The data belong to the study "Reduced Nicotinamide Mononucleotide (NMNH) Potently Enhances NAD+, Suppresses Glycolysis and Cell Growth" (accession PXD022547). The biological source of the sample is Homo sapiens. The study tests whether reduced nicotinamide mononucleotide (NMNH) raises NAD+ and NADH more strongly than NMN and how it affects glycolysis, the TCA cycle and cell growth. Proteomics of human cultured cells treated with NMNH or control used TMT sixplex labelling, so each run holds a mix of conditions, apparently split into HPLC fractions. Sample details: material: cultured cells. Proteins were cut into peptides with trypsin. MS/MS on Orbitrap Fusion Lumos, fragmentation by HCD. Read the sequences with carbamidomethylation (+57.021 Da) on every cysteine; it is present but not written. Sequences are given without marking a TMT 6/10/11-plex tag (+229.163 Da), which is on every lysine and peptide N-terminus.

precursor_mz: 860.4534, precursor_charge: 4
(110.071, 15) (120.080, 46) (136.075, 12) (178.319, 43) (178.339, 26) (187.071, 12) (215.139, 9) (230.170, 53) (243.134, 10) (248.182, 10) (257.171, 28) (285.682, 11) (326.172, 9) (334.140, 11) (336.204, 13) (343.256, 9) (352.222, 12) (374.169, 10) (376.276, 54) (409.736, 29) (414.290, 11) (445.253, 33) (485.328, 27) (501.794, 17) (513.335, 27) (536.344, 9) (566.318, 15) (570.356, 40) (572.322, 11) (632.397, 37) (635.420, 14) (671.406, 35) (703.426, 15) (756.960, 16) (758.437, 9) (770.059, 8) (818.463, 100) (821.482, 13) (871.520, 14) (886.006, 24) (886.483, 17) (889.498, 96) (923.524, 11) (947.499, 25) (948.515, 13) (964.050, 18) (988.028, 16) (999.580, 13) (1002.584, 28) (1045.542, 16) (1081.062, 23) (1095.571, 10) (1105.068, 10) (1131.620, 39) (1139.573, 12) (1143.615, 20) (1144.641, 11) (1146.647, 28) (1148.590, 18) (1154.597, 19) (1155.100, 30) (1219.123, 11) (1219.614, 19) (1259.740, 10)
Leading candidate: LAAFADALEFADEEKESPVEFTGHK
Estimated confidence: very high
PTMs: only the fixed ones; Chemical formula: C148[13C]12H243N32[15N]3O48; Mass error: -3.4 ppm; Intensity explained: 68%; Protein match: Polynucleotide 5'-hydroxyl-kinase NOL9 (NOL9, Q5SY16); Position in protein: 471-495; Species: Homo sapiens; Measured neutral mass: 3437.784 Da; Residues whose order the peaks leave open: E13-E16, P18-V19
Peak assignments:
immonium H: 110.071
immonium F: 120.080
int(AD): 187.071
int(LE-CO): 215.139
cleaved tag: 230.170
int(LE): 243.134
y2²⁺: 257.171
y3²⁺: 285.682
int(PVE): 326.172
int(FAD): 334.140
y4²⁺: 336.204
b1: 343.256
y1: 376.276
y5²⁺: 409.736
b2: 414.290
b3: 485.328
y2: 513.335
y3: 570.356
y8²⁺: 572.322
b4: 632.397
y4: 671.406
b5: 703.426
y16³⁺: 770.059
b6: 818.463
b7: 889.498
y6: 947.499
y13²⁺: 988.028
b8: 1002.584
y14²⁺: 1045.542
y15²⁺: 1081.062
b16²⁺: 1105.068
b9: 1131.620
b17-H2O²⁺: 1139.573
b17²⁺: 1148.590
y16²⁺: 1154.597
y16²⁺ isotope: 1155.100
y17²⁺: 1219.123